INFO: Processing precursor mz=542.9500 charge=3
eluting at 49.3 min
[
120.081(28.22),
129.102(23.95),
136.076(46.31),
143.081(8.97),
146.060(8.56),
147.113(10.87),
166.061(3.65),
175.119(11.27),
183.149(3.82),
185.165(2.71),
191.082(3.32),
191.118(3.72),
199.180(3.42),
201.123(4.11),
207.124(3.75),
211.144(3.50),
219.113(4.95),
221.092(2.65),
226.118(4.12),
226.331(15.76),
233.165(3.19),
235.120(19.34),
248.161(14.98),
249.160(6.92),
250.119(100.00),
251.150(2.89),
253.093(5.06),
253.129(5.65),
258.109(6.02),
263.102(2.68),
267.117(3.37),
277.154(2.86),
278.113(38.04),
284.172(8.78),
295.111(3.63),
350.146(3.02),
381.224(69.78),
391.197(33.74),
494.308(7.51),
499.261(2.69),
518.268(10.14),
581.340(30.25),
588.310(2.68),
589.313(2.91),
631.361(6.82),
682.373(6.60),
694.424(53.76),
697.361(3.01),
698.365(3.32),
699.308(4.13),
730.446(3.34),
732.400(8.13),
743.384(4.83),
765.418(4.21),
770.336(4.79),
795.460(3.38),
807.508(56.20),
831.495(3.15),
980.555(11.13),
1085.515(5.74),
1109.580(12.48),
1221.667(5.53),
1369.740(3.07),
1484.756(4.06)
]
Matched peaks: 175.119 is y(1)+ +R; 682.373 is y(6)+; 795.460 is y(7)+ +L; 1109.580 is y(10)+ +DQA; 1369.740 is y(12)+ +FI; 1484.756 is y(13)+ +D; 143.081 is b(2)+ +AA; 258.109 is b(3)+ +D; 518.268 is b(5)+ +FI; 120.081 is F immonium
Candidate: AADFIDQALAHKNGR
Estimated confidence: strong
PTMs: none; Theoretical neutral mass: 1625.8274 Da; Explained intensity: 12%; Bond coverage: 6 of 14; From protein: Dual specificity protein phosphatase (Dusp3, A0ABK0LDS2); Residues: 131-145; Taxon: Rattus norvegicus
Likely also present: NYLLSLPHK (2+), giving 147.113 is y(1)+; 278.113 is b(2)+; 284.172 is y(2)+; 381.224 is y(3)+; 391.197 is b(3)+; 494.308 is y(4)+; 581.340 is y(5)+; 694.424 is y(6)+; 807.508 is y(7)+

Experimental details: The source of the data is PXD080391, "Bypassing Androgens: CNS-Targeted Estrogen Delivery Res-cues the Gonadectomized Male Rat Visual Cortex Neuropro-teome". This sample is of Rattus norvegicus origin. Sample details: strain: Brown Norway; material: visual cortex; treatment: orchiectomy. The proteins underwent trypsin digestion. Instrument for these spectra: Orbitrap Exploris 480.